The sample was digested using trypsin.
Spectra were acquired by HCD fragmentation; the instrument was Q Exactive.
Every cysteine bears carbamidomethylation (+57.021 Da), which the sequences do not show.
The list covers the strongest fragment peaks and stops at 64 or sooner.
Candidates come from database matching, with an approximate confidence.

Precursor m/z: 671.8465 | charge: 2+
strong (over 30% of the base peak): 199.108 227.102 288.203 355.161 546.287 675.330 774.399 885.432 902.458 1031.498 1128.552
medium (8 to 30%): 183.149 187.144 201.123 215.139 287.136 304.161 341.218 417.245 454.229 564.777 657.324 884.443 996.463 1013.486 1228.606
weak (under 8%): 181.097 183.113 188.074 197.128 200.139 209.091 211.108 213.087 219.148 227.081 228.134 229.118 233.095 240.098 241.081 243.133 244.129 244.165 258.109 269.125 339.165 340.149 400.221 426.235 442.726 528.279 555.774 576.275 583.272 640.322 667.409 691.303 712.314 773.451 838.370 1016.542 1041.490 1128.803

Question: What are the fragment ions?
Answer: y2 +ER at 304.161; y3 +L at 417.245; y4 +E at 546.287; y5 +E at 675.330; y6 +V at 774.399; y7 +Q at 902.458; y8 +E at 1031.498; y9 +P at 1128.552; y9²⁺ at 564.777; b2 +LT at 215.139; y2-NH3 at 287.136; y3-NH3 at 400.221; y4-H2O at 528.279; y5-H2O at 657.324; y7-H2O at 884.443; y7-NH3 at 885.432; y7-H2O²⁺ at 442.726; y8-H2O at 1013.486; y9-H2O²⁺ at 555.774; b2-H2O at 197.128; a2 at 187.144; internal TP-H2O at 181.097; internal TP at 199.108; internal QV-CO at 200.139; internal VE-CO at 201.123; internal PE-H2O at 209.091; internal VE-H2O at 211.108; internal PE at 227.102; internal QV at 228.134; internal VE at 229.118; internal EQ-H2O at 240.098; internal EL at 243.133; internal EQ at 258.109; internal PEQ at 355.161; internal PEQV at 454.229; internal PEQVE at 583.272; internal PEQVEE at 712.314

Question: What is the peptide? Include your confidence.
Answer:
  LTPEQVEELER, 99%